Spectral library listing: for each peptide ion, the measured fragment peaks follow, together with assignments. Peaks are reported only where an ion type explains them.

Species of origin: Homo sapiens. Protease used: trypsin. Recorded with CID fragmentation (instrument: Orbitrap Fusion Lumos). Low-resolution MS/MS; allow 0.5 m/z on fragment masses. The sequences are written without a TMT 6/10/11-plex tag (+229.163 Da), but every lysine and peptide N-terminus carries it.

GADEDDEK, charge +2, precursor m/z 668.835
```
961.3: 16 b(7)
865.2: 7 y(5) 13C
864.2: 27 y(5)
833.1: 11 b(6) 13C
832.0: 40 b(6)
735.2: 8 y(4)
718.1: 7 b(5) 13C
717.1: 22 b(5)
659.7: 100 prec-18^2
620.2: 27 y(3)
602.1: 12 b(4)
506.1: 7 y(2) 13C
505.1: 47 y(2)
474.1: 5 b(3) 13C
473.0: 39 b(3)
376.1: 17 y(1)
```
Confidence: firm

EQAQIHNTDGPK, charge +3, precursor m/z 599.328
```
861.3: 11 y(6) 13C
860.2: 24 y(6)
800.3: 9 b(5) 13C
799.3: 32 b(5)
747.3: 5 y(5) 13C
746.2: 21 y(5)
686.2: 16 b(4)
662.1: 12 b(10)^2
645.2: 16 y(4)
633.8: 57 b(9)^2
625.1: 24 b(9)-17^2 or b(9)-18^2
593.3: 100 prec-18^3
576.2: 20 b(8)^2
567.3: 11 b(8)-18^2
558.2: 3 b(3)
531.2: 6 y(3) 13C
530.2: 53 y(3)
525.7: 40 b(7)^2
499.1: 17 y(7)^2
473.3: 13 y(2)
468.7: 47 b(6)^2
376.1: 8 y(1)
```
Confidence: firm